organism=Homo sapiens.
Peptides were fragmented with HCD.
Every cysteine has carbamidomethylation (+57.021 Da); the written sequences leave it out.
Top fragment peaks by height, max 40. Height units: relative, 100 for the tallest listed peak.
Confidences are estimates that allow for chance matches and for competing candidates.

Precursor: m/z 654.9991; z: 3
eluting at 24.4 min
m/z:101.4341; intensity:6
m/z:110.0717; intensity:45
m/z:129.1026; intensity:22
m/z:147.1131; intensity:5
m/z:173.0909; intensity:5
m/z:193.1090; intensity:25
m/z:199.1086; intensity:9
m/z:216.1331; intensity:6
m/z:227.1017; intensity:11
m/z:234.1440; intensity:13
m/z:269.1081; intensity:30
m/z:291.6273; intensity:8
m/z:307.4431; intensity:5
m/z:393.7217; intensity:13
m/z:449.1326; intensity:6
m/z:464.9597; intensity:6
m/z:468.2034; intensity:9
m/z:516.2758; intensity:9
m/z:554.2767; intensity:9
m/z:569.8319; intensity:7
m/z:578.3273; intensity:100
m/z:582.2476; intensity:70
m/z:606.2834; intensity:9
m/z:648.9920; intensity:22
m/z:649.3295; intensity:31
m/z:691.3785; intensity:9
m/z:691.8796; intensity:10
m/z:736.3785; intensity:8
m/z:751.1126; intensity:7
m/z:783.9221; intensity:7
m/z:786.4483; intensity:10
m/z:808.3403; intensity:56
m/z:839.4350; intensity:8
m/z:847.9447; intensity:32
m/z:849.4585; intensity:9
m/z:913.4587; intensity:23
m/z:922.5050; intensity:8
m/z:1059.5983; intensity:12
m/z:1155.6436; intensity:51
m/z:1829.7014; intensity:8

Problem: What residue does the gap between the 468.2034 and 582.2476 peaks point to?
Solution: Observed difference: 114.0442. Matching residue: asparagine (N). Residue mass: 114.0429.

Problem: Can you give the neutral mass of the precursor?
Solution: Take the m/z, subtract 1.00728, multiply what remains by 3, and you get 1961.975 Da.

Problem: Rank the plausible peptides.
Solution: HMQANPEPPKKNNDKSK, firm

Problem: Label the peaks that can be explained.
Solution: 578.3273 y10 2+; 582.2476 b5; 808.3403 b7; 1155.6436 y10; 110.0717 imm(H); 847.9447 y15 2+; 649.3295 prec-NH3 3+; 269.1081 b2; 913.4587 y16 2+; 648.9920 prec-H2O 3+; 129.1026 y1-H2O; 234.1440 y2; 227.1017 internal-PE; 691.8796 y12 2+ M+1; 691.3785 y12 2+; 199.1086 internal-PE-CO; 468.2034 b4; 839.4350 y15-NH3 2+; 291.6273 b5 2+; 783.9221 y14 2+; 216.1331 y2-H2O; 147.1131 y1

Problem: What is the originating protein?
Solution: Ras suppressor protein 1 (RSU1, Q15404), residues 249 to 265.

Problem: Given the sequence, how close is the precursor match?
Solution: The m/z should be 654.9987 in theory, so the error is +0.7 ppm.